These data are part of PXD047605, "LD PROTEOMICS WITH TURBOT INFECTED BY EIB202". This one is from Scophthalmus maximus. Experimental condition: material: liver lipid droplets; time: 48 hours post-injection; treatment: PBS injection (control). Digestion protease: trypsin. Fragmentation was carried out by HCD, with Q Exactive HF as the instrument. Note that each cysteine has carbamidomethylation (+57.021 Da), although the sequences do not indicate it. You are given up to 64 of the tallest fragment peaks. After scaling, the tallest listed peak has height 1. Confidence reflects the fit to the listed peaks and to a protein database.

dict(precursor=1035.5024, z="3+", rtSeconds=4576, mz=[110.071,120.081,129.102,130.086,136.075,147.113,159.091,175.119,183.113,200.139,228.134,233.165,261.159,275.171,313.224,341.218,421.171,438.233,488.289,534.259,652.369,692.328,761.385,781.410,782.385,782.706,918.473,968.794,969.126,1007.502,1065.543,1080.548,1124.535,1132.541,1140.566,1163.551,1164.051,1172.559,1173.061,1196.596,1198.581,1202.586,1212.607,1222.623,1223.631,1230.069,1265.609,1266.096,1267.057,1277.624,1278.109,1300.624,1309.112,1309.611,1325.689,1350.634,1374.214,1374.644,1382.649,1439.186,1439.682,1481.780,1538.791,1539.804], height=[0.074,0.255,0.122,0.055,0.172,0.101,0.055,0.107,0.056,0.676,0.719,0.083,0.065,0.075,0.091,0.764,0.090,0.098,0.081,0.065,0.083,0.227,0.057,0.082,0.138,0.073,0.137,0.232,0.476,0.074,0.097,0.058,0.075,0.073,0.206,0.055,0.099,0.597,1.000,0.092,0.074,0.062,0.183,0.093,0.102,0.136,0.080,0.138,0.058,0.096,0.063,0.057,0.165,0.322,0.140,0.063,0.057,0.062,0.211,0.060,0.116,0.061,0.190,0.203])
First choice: NLLFSADPSM[+15.9949]SNCIGGVIFFHETLYQK - 0.99
Modifications: oxidation on M10
Calculated monoisotopic mass: 3103.4783 Da
Error: +2.3 ppm
Share of listed intensity explained: 73%
Bond coverage: 16 of 26
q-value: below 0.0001
Measured neutral mass: 3103.485 Da
Fragment assignments: 110.071 imm. H; 120.081 imm. F; 129.102 y1-H2O; 130.086 y1-NH3; 136.075 imm. Y; 147.113 y1; 200.139 a2; 228.134 b2; 233.165 internal LF-CO; 261.159 internal LF; 275.171 y2; 313.224 a3; 341.218 b3; 421.171 internal FSAD; 438.233 y3; 488.289 b4; 652.369 y5; 761.385 b7; 781.410 y6; 918.473 y7; 1065.543 y8; 1140.566 y20-CH4SO^2; 1163.551 y20-H2O^2; 1164.051 y20-NH3^2; 1172.559 y20^2; 1173.061 y20^2 13C; 1212.607 y9; 1230.069 y21^2; 1309.112 y23^2; 1309.611 y23^2 13C; 1325.689 y10; 1382.649 y24^2; 1439.186 y25^2; 1439.682 y25^2 13C; 1481.780 y12; 1538.791 y13; 1539.804 y13 13C